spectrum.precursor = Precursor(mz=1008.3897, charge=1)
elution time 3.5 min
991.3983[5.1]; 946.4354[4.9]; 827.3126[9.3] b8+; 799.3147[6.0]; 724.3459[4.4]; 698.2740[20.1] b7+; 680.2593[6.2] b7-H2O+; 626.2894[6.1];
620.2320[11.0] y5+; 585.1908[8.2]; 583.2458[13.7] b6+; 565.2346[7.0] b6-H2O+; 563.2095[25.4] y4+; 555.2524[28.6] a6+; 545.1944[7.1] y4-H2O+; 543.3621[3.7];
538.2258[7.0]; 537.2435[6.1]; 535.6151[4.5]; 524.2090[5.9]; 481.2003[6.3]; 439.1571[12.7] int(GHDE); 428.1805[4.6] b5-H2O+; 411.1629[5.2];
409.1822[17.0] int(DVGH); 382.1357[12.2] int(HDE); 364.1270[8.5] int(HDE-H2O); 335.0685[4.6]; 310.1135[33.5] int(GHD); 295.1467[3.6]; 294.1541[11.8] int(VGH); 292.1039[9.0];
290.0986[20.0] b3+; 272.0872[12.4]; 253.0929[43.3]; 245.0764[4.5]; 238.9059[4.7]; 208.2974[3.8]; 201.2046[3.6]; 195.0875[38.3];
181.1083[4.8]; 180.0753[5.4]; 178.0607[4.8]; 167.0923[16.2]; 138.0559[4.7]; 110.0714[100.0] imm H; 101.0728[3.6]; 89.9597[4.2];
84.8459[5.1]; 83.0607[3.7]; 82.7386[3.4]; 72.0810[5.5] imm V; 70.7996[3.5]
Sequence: SSDVGHDEY (99%)
Precursor mass error: -0.8 ppm | Bonds covered: 6 of 8 | Source protein: Spectrin beta chain, non-erythrocytic 1 (SPTBN1, Q01082) | Organism: Homo sapiens | Order not shown by the fragments: S1-D3

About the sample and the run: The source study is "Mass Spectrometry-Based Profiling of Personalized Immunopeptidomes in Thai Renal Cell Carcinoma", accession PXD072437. The analysed material came from Homo sapiens. Recorded for this sample: material: kidney tumour tissue; clinical group: renal cell carcinoma; extract: HLA class I immunopeptides (W6/32 immunoprecipitation); fraction: 10. No protease step here; the peptides were measured undigested. Spectrometer: Q Exactive HF.